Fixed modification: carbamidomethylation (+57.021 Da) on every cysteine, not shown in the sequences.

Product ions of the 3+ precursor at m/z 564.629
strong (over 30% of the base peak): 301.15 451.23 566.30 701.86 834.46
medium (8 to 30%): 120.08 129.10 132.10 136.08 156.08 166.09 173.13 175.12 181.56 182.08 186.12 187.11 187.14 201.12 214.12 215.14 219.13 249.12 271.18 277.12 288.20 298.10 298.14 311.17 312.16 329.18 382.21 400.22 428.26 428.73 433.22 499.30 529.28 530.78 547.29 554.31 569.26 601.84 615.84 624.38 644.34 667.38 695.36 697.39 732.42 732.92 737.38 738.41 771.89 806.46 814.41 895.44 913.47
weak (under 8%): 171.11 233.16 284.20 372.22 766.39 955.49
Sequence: GRVSVPTHPEAVGDASL [almost certain]
Modifications: none; Calculated mass: 1690.8638 Da; Explained intensity: 35%; Bonds covered: 10 of 16; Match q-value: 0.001; Taxon: Homo sapiens; Measured neutral mass: 1690.865 Da
Assigned peaks: 132.10 = y1, 201.12 = y2-H2O, 219.13 = y2, 298.14 = int PEA, 433.22 = int PTHP, 499.30 = b5, 530.78 = b10(2+), 566.30 = b11(2+), 569.26 = int PEAVGD, 615.84 = b12(2+), 644.34 = b13(2+), 697.39 = b7, 701.86 = b14(2+), 737.38 = b15(2+), 771.89 = b16-H2O(2+), 806.46 = a8, 834.46 = b8

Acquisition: Sample: Homo sapiens. enzyme=chymotrypsin. Acquisition details: instrument Orbitrap Eclipse, fragmentation HCD.